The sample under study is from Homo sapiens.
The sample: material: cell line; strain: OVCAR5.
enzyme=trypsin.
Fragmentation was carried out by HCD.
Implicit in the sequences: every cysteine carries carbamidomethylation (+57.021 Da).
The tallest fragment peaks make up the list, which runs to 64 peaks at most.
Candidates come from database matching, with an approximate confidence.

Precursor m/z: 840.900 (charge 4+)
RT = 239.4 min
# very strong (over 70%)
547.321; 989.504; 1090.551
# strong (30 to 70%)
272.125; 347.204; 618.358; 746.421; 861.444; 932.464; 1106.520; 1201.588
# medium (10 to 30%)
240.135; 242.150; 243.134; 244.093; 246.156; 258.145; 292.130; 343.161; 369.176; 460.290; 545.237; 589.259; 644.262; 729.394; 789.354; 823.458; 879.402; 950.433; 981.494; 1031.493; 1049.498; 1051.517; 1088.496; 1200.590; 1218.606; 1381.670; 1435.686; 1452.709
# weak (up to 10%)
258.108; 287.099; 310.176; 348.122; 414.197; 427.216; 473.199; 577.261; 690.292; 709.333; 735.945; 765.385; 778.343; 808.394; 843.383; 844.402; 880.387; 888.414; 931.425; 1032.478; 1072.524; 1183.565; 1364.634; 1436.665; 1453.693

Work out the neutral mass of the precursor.
It comes to 3359.571 Da, via (m/z − 1.00728) × 4.

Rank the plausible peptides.
- LETTWM(+15.99)TAVGLSEMAAEAAYQTGADQASITAR [99%]

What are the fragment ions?
y2	246.16
y3	347.20
y4	460.29
y5	547.32
y6	618.36
y7	746.42
y8	861.44
y10	989.50
y11	1090.55
y12	1218.61
y13	1381.67
y14	1452.71
b2	243.13
b6	778.34
b7	879.40
b8	950.43
b9	1049.50
b10	1106.52
b13	1435.69
y7-NH3	729.39
y12-H2O	1200.59
y13-NH3	1364.63
b4-H2O	427.22
b9-H2O	1031.49
b10-H2O	1088.50
b11-H2O	1201.59
GLS-H2O internal	240.14
DQ internal	244.09
GLS internal	258.15
AAE internal	272.13
YQ internal	292.13
AAEA internal	343.16
SEM internal	348.12

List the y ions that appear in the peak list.
y2, y3, y4, y5, y6, y7, y8, y10, y11, y12, y13 and y14.

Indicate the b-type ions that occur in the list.
b2, b6, b7, b8, b9, b10 and b13.

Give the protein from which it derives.
Diablo IAP-binding mitochondrial protein (DIABLO, Q9NR28), residues 153 to 184.